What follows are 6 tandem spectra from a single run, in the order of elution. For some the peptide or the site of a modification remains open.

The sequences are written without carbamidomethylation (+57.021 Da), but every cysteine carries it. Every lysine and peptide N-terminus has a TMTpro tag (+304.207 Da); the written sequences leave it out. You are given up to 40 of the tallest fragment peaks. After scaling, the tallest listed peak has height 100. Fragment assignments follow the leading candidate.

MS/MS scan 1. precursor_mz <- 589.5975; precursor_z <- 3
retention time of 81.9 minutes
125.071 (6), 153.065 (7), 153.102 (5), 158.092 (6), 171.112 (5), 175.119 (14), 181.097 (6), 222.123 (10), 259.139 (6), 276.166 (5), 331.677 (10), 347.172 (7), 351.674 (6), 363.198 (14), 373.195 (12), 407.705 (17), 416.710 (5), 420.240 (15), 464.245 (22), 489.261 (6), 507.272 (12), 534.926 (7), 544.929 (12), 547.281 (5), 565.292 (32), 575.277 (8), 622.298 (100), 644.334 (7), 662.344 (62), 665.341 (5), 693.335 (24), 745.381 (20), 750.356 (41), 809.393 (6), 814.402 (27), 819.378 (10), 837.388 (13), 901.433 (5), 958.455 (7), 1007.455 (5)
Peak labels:
ion	m/z
b3	622.298
y6	662.344
b5	750.356
y5	565.292
b4	693.335
y4	464.245
y7-98	745.381
b1	420.240
y1	175.119
y3	363.198
b6	837.388
b2	507.272
y7-98^2	373.195
y6^2	331.677
b6-18	819.378
y6-18	644.334
b2-18	489.261
a6	809.393
y2-17	259.139
y1-17	158.092
y8-98^2	416.710
b8-98	1007.455
a4	665.341
y2	276.166
y5-18	547.281
Sequence: DSDAGSST[Phospho]PTTSTR
Estimated confidence: 98%
Next best: n/a
Chemical formula: C60[13C]7H113N18[15N]2O33P; Explained intensity: 77%; Protein's organism: Homo sapiens; Precursor neutral mass: 1765.771 Da

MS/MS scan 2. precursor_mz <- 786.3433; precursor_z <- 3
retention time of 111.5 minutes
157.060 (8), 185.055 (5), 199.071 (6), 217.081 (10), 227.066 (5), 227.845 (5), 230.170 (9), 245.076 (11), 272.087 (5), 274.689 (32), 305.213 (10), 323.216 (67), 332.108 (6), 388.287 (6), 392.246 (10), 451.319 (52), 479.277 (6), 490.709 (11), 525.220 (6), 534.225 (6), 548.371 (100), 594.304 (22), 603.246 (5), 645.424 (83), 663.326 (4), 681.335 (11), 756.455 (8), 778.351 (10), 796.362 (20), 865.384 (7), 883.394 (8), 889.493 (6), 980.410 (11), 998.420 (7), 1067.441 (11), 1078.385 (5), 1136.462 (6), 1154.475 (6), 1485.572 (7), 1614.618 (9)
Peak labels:
ion	m/z
y2	548.371
y3	645.424
y3^2	323.216
y1	451.319
y2^2	274.689
b3	594.304
b5	796.362
b7-18	980.410
internal ED	245.076
b8-98	1067.441
b4	681.335
internal SE	217.081
b5-18	778.351
b1	392.246
whole tag	305.213
b13-98	1614.618
b6	883.394
y4-18	756.455
b7	998.420
b6-18	865.384
b12-98	1485.572
b2	479.277
internal SE-18	199.071
y5	889.493
b9-98	1154.475
internal SED	332.108
internal ED-18	227.066
b4-18	663.326
Sequence: SSDSDSDS[Phospho]SSEDEPPK
Estimated confidence: 65%
Next best: SSDSDS[Phospho]DSSSEDEPPK (prob. 20%); SSDSDSDSS[Phospho]SEDEPPK (prob. 5%)
The site of the modification is ambiguous.
Protein's organism: Homo sapiens; Precursor neutral mass: 2356.008 Da

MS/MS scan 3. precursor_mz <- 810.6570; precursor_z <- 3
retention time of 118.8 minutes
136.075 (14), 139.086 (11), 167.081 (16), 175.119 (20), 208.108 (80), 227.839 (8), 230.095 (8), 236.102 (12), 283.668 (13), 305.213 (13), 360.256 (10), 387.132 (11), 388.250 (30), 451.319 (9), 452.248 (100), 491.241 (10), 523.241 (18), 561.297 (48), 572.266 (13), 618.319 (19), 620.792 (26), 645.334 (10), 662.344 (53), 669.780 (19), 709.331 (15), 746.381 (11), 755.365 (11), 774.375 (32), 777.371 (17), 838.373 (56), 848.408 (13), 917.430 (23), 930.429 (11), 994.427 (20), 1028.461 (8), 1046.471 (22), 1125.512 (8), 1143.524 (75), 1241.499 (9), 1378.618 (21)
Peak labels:
ion	m/z
b1	452.248
y11-98	1143.524
b4	838.373
y6	662.344
y5	561.297
b4-64	774.375
y12-98^2	620.792
y9-98	917.430
y10-98	1046.471
b6-98	994.427
y1	175.119
y12^2	669.780
y7	777.371
b3	709.331
y11-98^2	572.266
y8	848.408
whole tag	305.213
internal PCE	387.132
b3-64	645.334
y11	1241.499
Sequence: M[Oxidation]PCESS[Phospho]PPES[Phospho]ADTPTSTR
Estimated confidence: 85%
Next best: M[Oxidation]PCES[Phospho]SPPES[Phospho]ADTPTSTR (prob. 15%)
The site of the modification is ambiguous.
Chemical formula: C85[13C]7H151N23[15N]2O43P2S2; Explained intensity: 65%; Protein's organism: Homo sapiens; Precursor neutral mass: 2428.949 Da

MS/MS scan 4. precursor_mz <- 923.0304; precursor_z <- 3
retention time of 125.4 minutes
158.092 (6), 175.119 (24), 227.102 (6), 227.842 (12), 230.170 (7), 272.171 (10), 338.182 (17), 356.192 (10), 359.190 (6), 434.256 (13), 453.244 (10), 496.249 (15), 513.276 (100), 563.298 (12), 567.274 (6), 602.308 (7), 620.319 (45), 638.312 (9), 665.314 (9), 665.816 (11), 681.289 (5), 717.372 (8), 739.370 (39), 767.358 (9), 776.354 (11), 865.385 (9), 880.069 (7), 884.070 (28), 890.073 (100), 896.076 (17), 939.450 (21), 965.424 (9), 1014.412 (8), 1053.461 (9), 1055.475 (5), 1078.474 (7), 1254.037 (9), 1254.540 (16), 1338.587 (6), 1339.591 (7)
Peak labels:
ion	m/z
y1	175.119
y2	272.171
b4	767.358
b3	638.312
b6	1014.412
b2	567.274
y1-17	158.092
Sequence: DM[Oxidation]AECSTPLPEDCS[Phospho]PTHS[Phospho]PR
Estimated confidence: 45%
Next best: DM[Oxidation]AECSTPLPEDCS[Phospho]PT[Phospho]HSPR (prob. 15%); DM[Oxidation]AECSTPLPEDCSPT[Phospho]HS[Phospho]PR (prob. 10%); DM[Oxidation]AECST[Phospho]PLPEDCSPTHS[Phospho]PR (prob. 10%)
The site of the modification is ambiguous.
Precursor neutral mass: 2766.069 Da

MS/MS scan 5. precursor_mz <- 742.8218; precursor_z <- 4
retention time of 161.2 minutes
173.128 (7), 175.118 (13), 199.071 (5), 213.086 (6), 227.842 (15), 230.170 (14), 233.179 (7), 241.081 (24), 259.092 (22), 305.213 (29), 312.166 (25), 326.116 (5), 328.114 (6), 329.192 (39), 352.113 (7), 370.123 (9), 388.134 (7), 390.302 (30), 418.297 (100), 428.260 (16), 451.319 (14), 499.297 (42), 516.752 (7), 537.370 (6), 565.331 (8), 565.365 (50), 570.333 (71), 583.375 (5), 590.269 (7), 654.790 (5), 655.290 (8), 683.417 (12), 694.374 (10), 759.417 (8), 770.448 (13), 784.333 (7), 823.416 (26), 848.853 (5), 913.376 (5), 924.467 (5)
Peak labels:
ion	m/z
b1	418.297
y6	570.333
y5	499.297
y3	329.192
a1	390.302
whole tag	305.213
b4	823.416
y3-17	312.166
internal EE-18	241.081
internal EE	259.092
y4	428.260
y1	175.118
y8	770.448
y7	683.417
b3	694.374
internal EEE-18	370.123
b4-64	759.417
b2	565.331
internal EEE	388.134
b5	924.467
Sequence: IM[Oxidation]EETS[Phospho]GM[Oxidation]EEEEEEESIAAVPGR
Estimated confidence: 90%
Next best: IM[Oxidation]EET[Phospho]SGM[Oxidation]EEEEEEESIAAVPGR (prob. 5%)
The site of the modification is ambiguous.
Chemical formula: C111[13C]7H192N27[15N]2O53PS2; Explained intensity: 73%; Protein's organism: Homo sapiens; Precursor neutral mass: 2967.258 Da

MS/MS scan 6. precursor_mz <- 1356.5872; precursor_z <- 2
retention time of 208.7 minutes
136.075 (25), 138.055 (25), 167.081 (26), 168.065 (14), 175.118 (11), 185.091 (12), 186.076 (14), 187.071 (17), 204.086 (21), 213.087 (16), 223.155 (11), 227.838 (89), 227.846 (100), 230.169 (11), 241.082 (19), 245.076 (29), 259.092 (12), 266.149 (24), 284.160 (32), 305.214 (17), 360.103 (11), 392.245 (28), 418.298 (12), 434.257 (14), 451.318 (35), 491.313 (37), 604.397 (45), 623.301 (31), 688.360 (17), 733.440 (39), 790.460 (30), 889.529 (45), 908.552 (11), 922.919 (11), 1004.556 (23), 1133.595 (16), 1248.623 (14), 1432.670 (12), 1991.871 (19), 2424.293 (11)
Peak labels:
ion	m/z
b6	889.529
b3	604.397
b4	733.440
b2	491.313
internal PSV	284.160
y6	623.301
b5	790.460
b1	392.245
Imm-Y	136.075
internal PSV-18	266.149
b7	1004.556
b16-98	1991.871
whole tag	305.214
b8	1133.595
b9	1248.623
b11-98	1432.670
internal DED	360.103
Sequence: SVIEGVDEDS[Phospho]DISDDEPSVYSA
Estimated confidence: 70%
Next best: SVIEGVDEDSDIS[Phospho]DDEPSVYSA (prob. 25%)
The site of the modification is ambiguous.
Protein's organism: Homo sapiens; Precursor neutral mass: 2711.160 Da

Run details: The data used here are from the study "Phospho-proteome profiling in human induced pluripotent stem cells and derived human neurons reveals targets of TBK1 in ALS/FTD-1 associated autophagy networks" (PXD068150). The sample was sourced from Homo sapiens. Sample conditions: method: TMTpro 18-plex, Orbitrap HCD MS2. Proteins were subjected to digestion with trypsin. Which fragmentation method? HCD.